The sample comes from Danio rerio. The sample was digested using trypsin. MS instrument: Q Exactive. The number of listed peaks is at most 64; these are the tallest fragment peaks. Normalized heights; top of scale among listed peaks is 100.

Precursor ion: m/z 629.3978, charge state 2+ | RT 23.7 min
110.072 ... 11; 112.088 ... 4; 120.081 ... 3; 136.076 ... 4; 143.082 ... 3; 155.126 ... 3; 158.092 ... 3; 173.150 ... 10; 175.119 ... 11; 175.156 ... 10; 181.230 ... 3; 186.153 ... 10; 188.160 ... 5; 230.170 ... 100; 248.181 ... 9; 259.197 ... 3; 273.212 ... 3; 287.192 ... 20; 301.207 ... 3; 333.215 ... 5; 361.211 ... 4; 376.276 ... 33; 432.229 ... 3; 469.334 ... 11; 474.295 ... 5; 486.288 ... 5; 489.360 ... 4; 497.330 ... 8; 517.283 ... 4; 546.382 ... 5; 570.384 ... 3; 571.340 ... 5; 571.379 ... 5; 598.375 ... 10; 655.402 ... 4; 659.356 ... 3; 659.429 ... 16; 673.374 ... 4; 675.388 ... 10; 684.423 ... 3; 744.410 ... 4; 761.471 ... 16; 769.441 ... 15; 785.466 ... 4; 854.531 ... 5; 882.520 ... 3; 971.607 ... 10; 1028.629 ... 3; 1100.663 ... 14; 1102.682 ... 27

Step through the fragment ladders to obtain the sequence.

The 2+ precursor at m/z 629.3978 corresponds to a neutral mass of 1256.781 Da.

y ions: C-terminus first, starting mass water plus a proton (19.018):
y1 376.276: +357.258 = K(+229.16)
y2 489.360: +113.084 = L/I
y3 546.382: +57.022 = G
y? 761.471: +215.089 = a gap (could be N + T, or Q + S, in either order)
y? 971.607: +210.136 = a gap (could be L/I + P, in either order)
What remains between the final y ion and the whole peptide (MH+)? 286.18 = G with the terminal +229.16

Series: b; read from: N-terminus; start: a proton (1.007):
b1 287.192: +286.185 = G with the terminal +229.16
b3 497.330: +210.138 = a gap (could be L/I + P, in either order)
b4 598.375: +101.045 = T
b5 655.402: +57.027 = G
b? 769.441: +114.039 = possibly N, or G + G
b? 882.520: +113.079 = L/I
Step from the last b ion to MH+ less water: 357.26 = K(+229.16)

The complement of y 546.382 lies 57.01 from b 655.402: G

Combined: [TMT6plex]-G[210.138]TGGGLK[TMT6plex]. These steps give only the mass of each gap. Leu and Ile weigh the same, so both are written L.

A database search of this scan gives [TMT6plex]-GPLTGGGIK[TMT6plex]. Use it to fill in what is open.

- PL: calculated 210.137, observed 210.138
Calculated mass 1256.786 Da; observed 1256.781 Da.

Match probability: 0.99
Fragment annotation:
230.170  whole tag
259.197  a1
287.192  b1
376.276  y1
469.334  a3
489.360  y2
497.330  b3
546.382  y3
570.384  a4
598.375  b4
655.402  b5
761.471  y6
769.441  b7
854.531  a8
882.520  b8
971.607  y8